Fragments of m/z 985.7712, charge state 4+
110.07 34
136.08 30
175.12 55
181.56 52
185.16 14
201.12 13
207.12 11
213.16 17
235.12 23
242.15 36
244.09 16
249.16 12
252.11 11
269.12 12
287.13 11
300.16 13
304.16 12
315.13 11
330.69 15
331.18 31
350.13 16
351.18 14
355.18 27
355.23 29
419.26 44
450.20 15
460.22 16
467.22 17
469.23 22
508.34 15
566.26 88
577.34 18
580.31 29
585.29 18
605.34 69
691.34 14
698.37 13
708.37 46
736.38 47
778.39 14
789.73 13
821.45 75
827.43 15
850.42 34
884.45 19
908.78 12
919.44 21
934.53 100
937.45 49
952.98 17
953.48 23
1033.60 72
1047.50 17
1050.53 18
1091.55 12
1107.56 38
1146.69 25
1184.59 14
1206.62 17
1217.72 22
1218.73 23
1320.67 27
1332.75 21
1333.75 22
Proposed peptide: (tmtpro)-NWMNSLGVNPHVNHLYADLQDALVILQLYER (0.99)
Modified residues: a TMTpro tag on the N-terminus
Elemental formula: C172[13C]7H276N46[15N]2O50S
Precursor error: +3.3 ppm
Intensity explained: 79%
Bond coverage: 24 of 30
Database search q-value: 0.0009
Protein's organism: Homo sapiens
Precursor neutral mass: 3939.056 Da
Interpreted peaks: 175.12 = y(1), 304.16 = y(2), 467.22 = y(3), 580.31 = y(4), 708.37 = y(5), 821.45 = y(6), 934.53 = y(7), 1033.60 = y(8), 1146.69 = y(9), 1217.72 = y(10), 1332.75 = y(11), 419.26 = b(1), 605.34 = b(2), 736.38 = b(3), 850.42 = b(4), 937.45 = b(5), 1050.53 = b(6), 1107.56 = b(7), 1206.62 = b(8), 1320.67 = b(9), 827.43 = b(12)²⁺, 884.45 = b(13)²⁺, 952.98 = b(14)²⁺, 789.73 = b(18)³⁺, 287.13 = y(2)-NH3, 450.20 = y(3)-NH3, 691.34 = y(5)-NH3, 919.44 = b(5)-H2O, 577.34 = a(2), 185.16 = int LV-CO, 201.12 = int SL, 207.12 = int PH-CO, 213.16 = int LV, 235.12 = int PH, 242.15 = int LQ, 244.09 = int QD, 252.11 = int NH, 300.16 = int ADL, 315.13 = int QDA, 350.13 = int YAD, 351.18 = int HVN, 355.23 = int ILQ, 585.29 = int PHVNH, 698.37 = int PHVNHL, 110.07 = immonium H, 136.08 = immonium Y, 953.48 = b(14)²⁺ isotope, 1218.73 = y(10) isotope, 1333.75 = y(11) isotope

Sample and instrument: The sample is from Homo sapiens. The digesting enzyme was trypsin. MS/MS on Orbitrap Eclipse, fragmentation by HCD.